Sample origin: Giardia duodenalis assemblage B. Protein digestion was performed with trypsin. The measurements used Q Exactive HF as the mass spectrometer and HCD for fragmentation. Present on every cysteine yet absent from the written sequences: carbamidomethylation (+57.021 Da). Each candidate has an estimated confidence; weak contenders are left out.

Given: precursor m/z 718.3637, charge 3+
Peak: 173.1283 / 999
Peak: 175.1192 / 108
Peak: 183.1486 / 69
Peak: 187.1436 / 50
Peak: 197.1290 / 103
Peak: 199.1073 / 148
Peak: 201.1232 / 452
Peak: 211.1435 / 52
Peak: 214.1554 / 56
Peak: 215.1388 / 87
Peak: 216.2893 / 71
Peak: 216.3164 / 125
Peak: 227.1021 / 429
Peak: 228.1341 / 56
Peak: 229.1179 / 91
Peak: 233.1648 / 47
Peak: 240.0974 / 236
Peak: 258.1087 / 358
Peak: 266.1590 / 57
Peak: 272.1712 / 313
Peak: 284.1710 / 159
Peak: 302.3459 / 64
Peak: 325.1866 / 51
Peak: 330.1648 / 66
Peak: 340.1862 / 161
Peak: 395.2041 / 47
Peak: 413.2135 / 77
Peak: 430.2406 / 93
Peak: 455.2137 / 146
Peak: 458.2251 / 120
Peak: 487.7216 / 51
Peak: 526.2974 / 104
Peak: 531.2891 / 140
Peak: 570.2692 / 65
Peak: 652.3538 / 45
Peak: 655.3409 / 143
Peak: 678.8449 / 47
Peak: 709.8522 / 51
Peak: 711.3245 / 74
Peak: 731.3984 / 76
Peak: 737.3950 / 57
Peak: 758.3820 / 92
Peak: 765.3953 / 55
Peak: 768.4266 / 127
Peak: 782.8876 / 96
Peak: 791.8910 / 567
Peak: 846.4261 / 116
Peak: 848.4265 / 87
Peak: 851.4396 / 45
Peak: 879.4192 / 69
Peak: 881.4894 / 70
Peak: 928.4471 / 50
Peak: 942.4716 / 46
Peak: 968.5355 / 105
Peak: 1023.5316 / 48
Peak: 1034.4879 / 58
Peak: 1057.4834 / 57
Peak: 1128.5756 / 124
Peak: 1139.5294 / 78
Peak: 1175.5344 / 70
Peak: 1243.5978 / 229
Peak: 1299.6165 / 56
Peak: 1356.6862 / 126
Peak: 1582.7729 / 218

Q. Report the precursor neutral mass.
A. 2152.069 Da, where the mass equals 3 times (m/z − 1.00728).

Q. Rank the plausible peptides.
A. TVEQIPEIDCSLIELEHK
Match confidence: 99%

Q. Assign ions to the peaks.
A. 173.1283 is a2; 183.1486 is internal IP-CO; 199.1073 is internal PE-CO; 201.1232 is b2; 211.1435 is internal IP; 227.1021 is internal PE; 229.1179 is internal VE; 240.0974 is internal EQ-H2O; 258.1087 is internal EQ; 266.1590 is y2-H2O; 284.1710 is y2; 330.1648 is b3; 340.1862 is internal IPE; 395.2041 is y3-H2O; 413.2135 is y3; 455.2137 is internal PEID; 458.2251 is b4; 526.2974 is y4; 655.3409 is y5; 678.8449 is y11²⁺; 768.4266 is y6; 782.8876 is y13-H2O²⁺; 791.8910 is y13²⁺; 848.4265 is y14²⁺; 968.5355 is y8; 1128.5756 is y9; 1243.5978 is y10; 1356.6862 is y11; 1582.7729 is y13

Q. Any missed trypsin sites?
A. No, none.

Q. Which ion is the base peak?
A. m/z 173.1283 represents a2, namely the first 2 residues (TV), charge 1+, minus CO.